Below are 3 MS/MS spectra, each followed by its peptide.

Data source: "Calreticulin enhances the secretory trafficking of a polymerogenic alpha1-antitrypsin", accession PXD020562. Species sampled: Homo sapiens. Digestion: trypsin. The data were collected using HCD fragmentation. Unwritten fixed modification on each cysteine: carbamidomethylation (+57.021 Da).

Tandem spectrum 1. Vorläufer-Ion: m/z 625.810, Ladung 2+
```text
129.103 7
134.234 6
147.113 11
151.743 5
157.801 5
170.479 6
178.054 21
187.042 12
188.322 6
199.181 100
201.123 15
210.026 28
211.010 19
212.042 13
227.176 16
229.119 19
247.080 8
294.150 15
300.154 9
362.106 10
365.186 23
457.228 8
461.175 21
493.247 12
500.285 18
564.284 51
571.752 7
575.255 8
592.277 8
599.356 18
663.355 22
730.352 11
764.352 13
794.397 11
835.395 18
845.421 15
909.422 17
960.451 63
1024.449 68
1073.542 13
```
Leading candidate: LIDDMVAQAM(ox)K
Match confidence: 99%
Also possible: none in contention
Share of listed intensity explained: 73%; Order not shown by the fragments: none
Ion assignments: y1-H2O (129.103), y1 (147.113), a2 (199.181), internal ID-CO (201.123), b2 (227.176), internal ID (229.119), y2 (294.150), internal DDM (362.106), y3 (365.186), b4 (457.228), internal DDMV (461.175), y4 (493.247), y5-CH4SO (500.285), y5 (564.284), y6-CH4SO (599.356), y6 (663.355), y7 (794.397), y8-CH4SO (845.421), y8 (909.422), y9-CH4SO (960.451), y9 (1024.449), y10-CH4SO (1073.542)

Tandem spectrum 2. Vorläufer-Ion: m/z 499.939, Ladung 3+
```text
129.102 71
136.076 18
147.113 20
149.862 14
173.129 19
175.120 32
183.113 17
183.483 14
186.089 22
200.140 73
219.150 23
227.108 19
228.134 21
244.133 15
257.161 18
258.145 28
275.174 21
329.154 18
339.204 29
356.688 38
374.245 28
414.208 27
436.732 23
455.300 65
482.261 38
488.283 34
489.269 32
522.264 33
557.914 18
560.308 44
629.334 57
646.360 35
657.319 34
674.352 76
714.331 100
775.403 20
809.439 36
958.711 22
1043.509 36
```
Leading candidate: NLKVPSGQNADVQK
Match confidence: 99%
Also possible: none in contention
Share of listed intensity explained: 52%; Order not shown by the fragments: N1-L2, K3-V4, P5-Q8
Ion assignments: y1-H2O (129.102), y1 (147.113), internal GQ (186.089), a2 (200.140), b4-H2O^2 (219.150), b2 (228.134), y2-H2O (257.161), y2-NH3 (258.145), y2 (275.174), b3-NH3 (339.204), y3 (374.245), b4 (455.300), y4 (489.269), y10^2 (522.264), y5 (560.308), y6-NH3 (657.319), y6 (674.352), y10 (1043.509)

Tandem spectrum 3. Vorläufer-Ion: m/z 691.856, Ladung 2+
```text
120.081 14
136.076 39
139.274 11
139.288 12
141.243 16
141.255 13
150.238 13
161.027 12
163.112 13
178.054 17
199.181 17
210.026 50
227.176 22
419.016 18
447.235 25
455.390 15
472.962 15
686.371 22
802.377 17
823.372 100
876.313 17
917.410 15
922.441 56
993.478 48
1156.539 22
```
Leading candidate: LLYAVGGFDGTNR
Match confidence: 90%
Also possible: none in contention
Share of listed intensity explained: 56%; Order not shown by the fragments: G6-D9, G10-R13
Ion assignments: imm. F (120.081), imm. Y (136.076), a2 (199.181), b2 (227.176), y4 (447.235), y8 (823.372), y9 (922.441), y10 (993.478), y11 (1156.539)